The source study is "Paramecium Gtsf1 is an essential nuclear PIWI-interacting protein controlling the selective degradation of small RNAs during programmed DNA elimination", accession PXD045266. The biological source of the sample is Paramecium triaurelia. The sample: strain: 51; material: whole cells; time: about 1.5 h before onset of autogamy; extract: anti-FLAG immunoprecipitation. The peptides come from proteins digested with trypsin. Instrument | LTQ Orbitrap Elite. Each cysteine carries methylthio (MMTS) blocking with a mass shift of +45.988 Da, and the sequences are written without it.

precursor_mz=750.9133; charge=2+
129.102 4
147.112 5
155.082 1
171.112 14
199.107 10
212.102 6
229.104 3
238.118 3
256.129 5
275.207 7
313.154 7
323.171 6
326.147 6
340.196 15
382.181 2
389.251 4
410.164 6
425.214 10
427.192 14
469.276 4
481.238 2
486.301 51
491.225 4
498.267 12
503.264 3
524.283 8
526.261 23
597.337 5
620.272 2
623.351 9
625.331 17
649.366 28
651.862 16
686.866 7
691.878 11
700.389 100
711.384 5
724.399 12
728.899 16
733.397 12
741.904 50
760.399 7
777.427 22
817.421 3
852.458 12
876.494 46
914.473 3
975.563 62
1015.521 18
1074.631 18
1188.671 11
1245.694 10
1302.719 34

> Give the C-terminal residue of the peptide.
K = lysine.

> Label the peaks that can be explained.
ion	m/z
y1-H2O	129.10
y1	147.11
PG internal	155.08
a2	171.11
b2	199.11
PN internal	212.10
b3-H2O	238.12
b3	256.13
y2	275.21
b4	313.15
PGGN internal	326.15
PNK internal	340.20
y3	389.25
b5-NH3	410.16
PGGNV internal	425.21
b5	427.19
y4-NH3	469.28
y4	486.30
a6	498.27
YPNK internal	503.26
PGGNVV internal	524.28
b6	526.26
a7	597.34
y11++	623.35
b7	625.33
y5	649.37
y12++	651.86
y13-NH3++	691.88
y13++	700.39
b8	724.40
prec-H2O++	741.90
y6-NH3	760.40
y6	777.43
b9	852.46
y7	876.49
y8	975.56
b10	1015.52
y9	1074.63
y10	1188.67
y11	1245.69
y12	1302.72

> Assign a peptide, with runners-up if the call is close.
* TPGGNVVVQYPNKK - almost certain, 99%

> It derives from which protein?
60S ribosomal protein L34 (POCTA_138.1.T0040028, A0A8S1S178, Paramecium octaurelia), residues 25 to 38 (not unique: other genes encoding it, 8).

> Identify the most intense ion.
m/z 700.389, ion y13++, the last 13 residues (PGGNVVVQYPNKK), charge 2+.